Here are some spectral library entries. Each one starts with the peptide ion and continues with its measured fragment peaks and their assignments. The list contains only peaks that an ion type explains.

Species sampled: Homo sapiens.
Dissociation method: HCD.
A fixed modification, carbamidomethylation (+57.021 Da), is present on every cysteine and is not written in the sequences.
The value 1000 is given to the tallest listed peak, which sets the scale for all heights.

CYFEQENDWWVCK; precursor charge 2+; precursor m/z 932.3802
120.081: 83 (imm. F)
130.086: 44 (y1-NH3)
133.043: 107 (a1)
136.076: 48 (imm. Y)
147.113: 57 (y1)
159.092: 88 (imm. W)
240.098: 23 (int(EQ-H2O))
249.123: 52 (int(FE-CO))
258.108: 39 (int(EQ))
260.106: 30 (int(VC))
277.118: 38 (int(FE))
289.133: 55 (y2-H2O)
290.117: 24 (y2-NH3)
296.107: 1000 (a2)
302.114: 27 (int(DW))
307.144: 422 (y2)
311.138: 27 (int(YF))
324.101: 366 (b2)
359.120: 29 (int(END))
373.166: 30 (int(WW))
405.176: 29 (int(FEQ))
406.212: 222 (y3)
416.157: 51 (int(NDW))
443.174: 33 (a3)
446.185: 29 (int(WVC))
471.170: 182 (b3)
487.177: 25 (int(QEND))
545.198: 29 (int(ENDW))
592.291: 186 (y4)
600.211: 30 (b4)
778.371: 90 (y5)
893.392: 32 (y6)
1007.437: 63 (y7)
1136.491: 51 (y8)
1264.543: 27 (y9)
1393.579: 54 (y10)
1540.652: 39 (y11)
ID confidence: near certain, 99%

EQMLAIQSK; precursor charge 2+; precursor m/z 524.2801
129.103: 80 (y1-H2O)
130.086: 17 (y1-NH3)
147.113: 76 (y1)
157.134: 57 (int(LA-CO))
185.129: 93 (int(LA))
198.088: 32 (int(QS-H2O))
216.098: 52 (int(QS))
216.134: 56 (y2-H2O)
217.138: 138 (int(ML-CO))
230.114: 16 (a2)
234.145: 311 (y2)
240.098: 786 (b2-H2O)
241.081: 99 (b2-NH3)
242.151: 78 (int(IQ))
245.133: 85 (int(ML))
258.109: 329 (b2)
313.188: 103 (int(AIQ))
316.170: 156 (int(MLA))
329.184: 34 (int(IQS))
344.193: 210 (y3-H2O)
345.177: 324 (y3-NH3)
362.204: 375 (y3)
371.139: 611 (b3-H2O)
389.150: 60 (b3)
395.729: 16 (y7++)
400.220: 44 (int(AIQS))
426.273: 35 (int(LAIQ))
429.255: 50 (int(MLAI))
444.228: 15 (int(QMLA))
450.754: 53 (y8-H2O++)
475.289: 483 (y4)
484.224: 174 (b4-H2O)
528.317: 17 (y5-H2O)
546.326: 1000 (y5)
555.264: 60 (b5-H2O)
659.411: 509 (y6)
790.452: 479 (y7)
901.491: 34 (y8-NH3)
ID confidence: near certain, 99%

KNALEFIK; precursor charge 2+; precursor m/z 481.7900
120.081: 151 (imm. F)
129.102: 1000 (y1-H2O)
130.087: 339 (y1-NH3)
147.113: 509 (y1)
157.133: 39 (int(AL-CO))
158.093: 73 (int(NA-CO))
185.129: 51 (int(AL))
186.087: 64 (int(NA))
226.118: 160 (b2-NH3)
242.188: 34 (y2-H2O)
243.143: 29 (b2)
260.197: 220 (y2)
277.119: 58 (int(EF))
297.156: 44 (b3-NH3)
299.171: 169 (int(NAL))
314.172: 64 (int(ALE))
390.204: 183 (int(LEF))
407.267: 254 (y3)
428.213: 71 (int(NALE))
461.239: 64 (int(ALEF))
473.278: 150 (parent-NH3++)
518.299: 43 (y4-H2O)
536.307: 78 (y4)
539.283: 42 (b5-NH3)
556.315: 80 (b5)
649.390: 125 (y5)
686.358: 49 (b6-NH3)
703.379: 81 (b6)
720.428: 275 (y6)
817.451: 126 (y7-NH3)
834.471: 480 (y7)
ID confidence: near certain, 99%

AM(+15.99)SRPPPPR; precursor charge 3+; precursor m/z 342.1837
112.087: 84 (imm. R-NH3)
155.081: 59 (b2-CH4SO)
158.092: 72 (y1-NH3)
175.119: 603 (y1)
195.112: 60 (int(PP))
231.610: 133 (b4++)
233.642: 56 (y4++)
244.140: 189 (int(SR))
255.144: 87 (y2-NH3)
272.171: 326 (y2)
280.136: 70 (b5++)
282.168: 254 (y5++)
320.850: 151 (parent-CH4SO+++)
351.213: 72 (y3-H2O)
352.197: 106 (y3-NH3)
360.219: 97 (y6++)
369.224: 501 (y3)
391.175: 75 (int(M(+15.99)SR))
394.729: 158 (y7-H2O++)
403.734: 823 (y7++)
445.253: 1000 (y8-CH4SO++)
462.212: 163 (b4)
466.276: 353 (y4)
477.252: 295 (y8++)
ID confidence: near certain, 99%

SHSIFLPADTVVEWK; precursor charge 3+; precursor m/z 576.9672
120.080: 234 (imm. F)
141.101: 217 (int(PA-CO))
147.112: 67 (y1)
159.091: 160 (imm. W)
169.097: 82 (int(PA))
173.128: 58 (int(SI-CO))
201.122: 64 (int(SI))
225.097: 331 (b2)
284.123: 370 (int(PAD))
294.117: 79 (b3-H2O)
312.127: 88 (b3)
333.190: 605 (y2)
391.708: 129 (b7++)
407.201: 224 (b4-H2O)
425.211: 240 (b4)
444.220: 163 (y3-H2O)
462.235: 145 (y3)
513.763: 175 (y9-H2O++)
522.767: 617 (y9++)
544.280: 76 (y4-NH3)
554.268: 245 (b5-H2O)
561.299: 545 (y4)
572.280: 869 (b5)
657.368: 156 (a6)
660.366: 231 (y5)
667.354: 449 (b6-H2O)
685.362: 1000 (b6)
761.411: 190 (y6)
858.435: 67 (y7-H2O)
876.442: 605 (y7)
929.469: 74 (y8-H2O)
947.475: 327 (y8)
1026.524: 56 (y9-H2O)
1044.535: 323 (y9)
ID confidence: near certain, 99%

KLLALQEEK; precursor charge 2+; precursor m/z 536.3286
129.104: 972 (y1-H2O)
130.088: 42 (y1-NH3)
147.114: 58 (y1)
224.178: 69 (b2-H2O)
242.188: 115 (b2)
258.147: 92 (y2-H2O)
276.158: 89 (y2)
405.204: 70 (y3)
527.815: 86 (parent-NH3++)
533.262: 63 (y4)
539.398: 73 (b5)
646.347: 147 (y5)
717.390: 436 (y6)
796.509: 101 (b7)
830.468: 1000 (y7)
943.552: 570 (y8)
ID confidence: near certain, 99%